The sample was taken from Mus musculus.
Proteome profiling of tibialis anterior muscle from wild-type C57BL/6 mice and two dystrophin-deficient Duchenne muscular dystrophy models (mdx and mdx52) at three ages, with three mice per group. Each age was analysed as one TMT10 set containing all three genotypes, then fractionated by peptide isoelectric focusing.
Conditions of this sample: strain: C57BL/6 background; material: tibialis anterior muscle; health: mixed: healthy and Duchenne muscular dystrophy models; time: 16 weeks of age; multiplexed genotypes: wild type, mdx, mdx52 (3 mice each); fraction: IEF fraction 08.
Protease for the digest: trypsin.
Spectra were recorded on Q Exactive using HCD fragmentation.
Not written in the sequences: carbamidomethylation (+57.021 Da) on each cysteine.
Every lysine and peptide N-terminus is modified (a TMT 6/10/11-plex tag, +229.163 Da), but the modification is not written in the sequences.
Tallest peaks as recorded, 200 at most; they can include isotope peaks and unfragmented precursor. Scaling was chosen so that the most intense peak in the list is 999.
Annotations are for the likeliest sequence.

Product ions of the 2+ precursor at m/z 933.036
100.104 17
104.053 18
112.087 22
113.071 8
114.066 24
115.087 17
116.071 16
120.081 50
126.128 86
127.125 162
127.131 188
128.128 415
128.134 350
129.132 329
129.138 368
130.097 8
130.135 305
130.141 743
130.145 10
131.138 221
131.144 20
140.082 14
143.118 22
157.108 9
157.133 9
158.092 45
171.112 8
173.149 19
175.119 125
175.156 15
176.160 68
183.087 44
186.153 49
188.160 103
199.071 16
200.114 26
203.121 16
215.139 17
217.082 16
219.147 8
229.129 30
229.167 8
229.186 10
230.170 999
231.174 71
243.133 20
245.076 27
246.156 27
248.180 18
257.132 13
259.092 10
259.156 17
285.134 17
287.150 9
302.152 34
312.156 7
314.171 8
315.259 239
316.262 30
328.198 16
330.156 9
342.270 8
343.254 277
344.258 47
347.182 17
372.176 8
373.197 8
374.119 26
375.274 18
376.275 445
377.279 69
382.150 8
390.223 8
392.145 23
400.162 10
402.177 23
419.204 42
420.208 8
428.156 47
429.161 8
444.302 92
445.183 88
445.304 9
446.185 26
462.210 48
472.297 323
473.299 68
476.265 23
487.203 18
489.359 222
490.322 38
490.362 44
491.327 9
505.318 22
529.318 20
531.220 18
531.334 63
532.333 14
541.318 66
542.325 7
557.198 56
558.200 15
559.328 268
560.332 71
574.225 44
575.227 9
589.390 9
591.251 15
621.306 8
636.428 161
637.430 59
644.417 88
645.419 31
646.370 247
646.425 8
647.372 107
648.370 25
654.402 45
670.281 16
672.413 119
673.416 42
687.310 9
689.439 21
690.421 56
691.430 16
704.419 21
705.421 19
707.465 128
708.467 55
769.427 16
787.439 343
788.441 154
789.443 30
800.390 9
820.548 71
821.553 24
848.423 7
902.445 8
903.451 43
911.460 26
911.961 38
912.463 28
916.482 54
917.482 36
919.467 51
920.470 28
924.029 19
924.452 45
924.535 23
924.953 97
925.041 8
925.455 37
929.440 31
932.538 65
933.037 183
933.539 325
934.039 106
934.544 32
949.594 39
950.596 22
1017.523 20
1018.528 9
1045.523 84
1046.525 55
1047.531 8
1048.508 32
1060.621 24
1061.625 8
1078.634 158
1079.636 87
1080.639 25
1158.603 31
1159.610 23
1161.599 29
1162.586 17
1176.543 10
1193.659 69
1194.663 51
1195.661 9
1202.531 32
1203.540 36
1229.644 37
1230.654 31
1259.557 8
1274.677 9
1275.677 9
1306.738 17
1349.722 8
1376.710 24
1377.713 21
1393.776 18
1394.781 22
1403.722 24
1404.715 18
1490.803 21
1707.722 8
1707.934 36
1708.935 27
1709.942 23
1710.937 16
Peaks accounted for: 376.28 = y1, 489.36 = y2, 636.43 = y3, 707.47 = y4, 820.55 = y5, 949.59 = y6, 1078.63 = y7, 1193.66 = y8, 1306.74 = y9, 1393.78 = y10, 343.25 = b1, 472.30 = b2, 559.33 = b3, 672.41 = b4, 787.44 = b5, 916.48 = b6, 1045.52 = b7, 1158.60 = b8, 1229.64 = b9, 1376.71 = b10, 1060.62 = y7-18, 541.32 = b3-18, 654.40 = b4-18, 769.43 = b5-18, 315.26 = a1, 444.30 = a2, 531.33 = a3, 644.42 = a4, 1017.52 = a7, 924.03 = precursor-18^2+, 933.04 = precursor^2+, 199.07 = internal ES-18, 215.14 = internal EI-28, 217.08 = internal ES, 243.13 = internal EI, 245.08 = internal N[+0.9840]E, 259.09 = internal EE, 314.17 = internal EIA, 372.18 = internal EEI, 374.12 = internal N[+0.9840]EE, 487.20 = internal LN[+0.9840]EE, 120.08 = immonium F, 230.17 = cleaved tag, 126.13 = reporter ion, 127.13 = reporter ion, 127.13 = reporter ion, 128.13 = reporter ion, 128.13 = reporter ion, 129.13 = reporter ion, 129.14 = reporter ion, 130.14 = reporter ion, 130.14 = reporter ion, 130.15 = reporter ion, 131.14 = reporter ion, 131.14 = reporter ion, 231.17 = cleaved tag 13C, 316.26 = a1 13C, 344.26 = b1 13C, 377.28 = y1 13C, 445.30 = a2 13C, 473.30 = b2 13C, 490.36 = y2 13C, 532.33 = a3 13C, 542.33 = b3-18 13C, 560.33 = b3 13C, 637.43 = y3 13C, 645.42 = a4 13C, 646.43 = a4 13C2, 673.42 = b4 13C, 708.47 = y4 13C, 788.44 = b5 13C, 789.44 = b5 13C2, 821.55 = y5 13C, 917.48 = b6 13C, 924.54 = precursor-18^2+ 13C, 925.04 = precursor-18^2+ 13C2, 933.54 = precursor^2+ 13C, 934.04 = precursor^2+ 13C2, 934.54 = precursor^2+ 13C3, 950.60 = y6 13C, 1018.53 = a7 13C, 1046.53 = b7 13C, 1047.53 = b7 13C2, 1061.63 = y7-18 13C, 1079.64 = y7 13C, 1080.64 = y7 13C2, 1159.61 = b8 13C, 1194.66 = y8 13C, 1195.66 = y8 13C2, 1230.65 = b9 13C, 1377.71 = b10 13C, 1394.78 = y10 13C
Matches:
  IESLN[+0.9840]EEIAFLK	99%
PTMs: deamidation on N5 | Elemental formula: C80[13C]8H143N15[15N]2O26 | Calculated mass: 1864.0599 Da | Cleavages seen: 11 of 11 | Protein: Desmin (Des, P31001) | Location: 228-239 | Protein's organism: Mus musculus | Neutral mass: 1864.057 Da